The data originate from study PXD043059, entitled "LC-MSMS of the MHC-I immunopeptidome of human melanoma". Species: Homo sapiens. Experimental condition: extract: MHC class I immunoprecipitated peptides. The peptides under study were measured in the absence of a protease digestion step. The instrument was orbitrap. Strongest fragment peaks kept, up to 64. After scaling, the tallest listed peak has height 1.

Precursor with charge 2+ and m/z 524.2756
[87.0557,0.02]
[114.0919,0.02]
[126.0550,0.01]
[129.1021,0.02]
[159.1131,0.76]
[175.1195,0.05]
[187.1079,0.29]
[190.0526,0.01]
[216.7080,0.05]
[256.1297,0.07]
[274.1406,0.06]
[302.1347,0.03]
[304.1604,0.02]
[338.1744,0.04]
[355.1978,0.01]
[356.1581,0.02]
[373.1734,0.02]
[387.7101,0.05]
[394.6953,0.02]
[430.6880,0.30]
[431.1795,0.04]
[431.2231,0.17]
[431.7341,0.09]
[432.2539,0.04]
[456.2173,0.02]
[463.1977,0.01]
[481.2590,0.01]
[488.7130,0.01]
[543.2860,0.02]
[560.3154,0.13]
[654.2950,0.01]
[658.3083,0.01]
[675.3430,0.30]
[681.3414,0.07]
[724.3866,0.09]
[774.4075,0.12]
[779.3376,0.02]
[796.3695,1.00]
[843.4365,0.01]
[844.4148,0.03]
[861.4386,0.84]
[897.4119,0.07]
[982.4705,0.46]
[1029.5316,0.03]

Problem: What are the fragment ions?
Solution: y7 (861.4386), a2 (159.1131), y5 (675.3430), b2 (187.1079), y7²⁺ (431.2231), y4 (560.3154), y6 (774.4075), b3-H2O (256.1297), b3 (274.1406), y1 (175.1195), y6²⁺ (387.7101), y5²⁺ (338.1744), y3 (432.2539), y7-NH3 (844.4148), int(SVD) (302.1347), y2 (304.1604), y4-NH3 (543.2860), y7-H2O (843.4365), y5-NH3 (658.3083), b4-H2O (355.1978)

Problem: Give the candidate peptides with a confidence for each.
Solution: SVSVDQKER, 99%

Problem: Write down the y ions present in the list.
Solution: y1, y2, y3, y4, y5, y6 and y7.

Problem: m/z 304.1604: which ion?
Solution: Assignment for m/z 304.1604: y2, i.e. the last 2 residues (ER), charge 1+.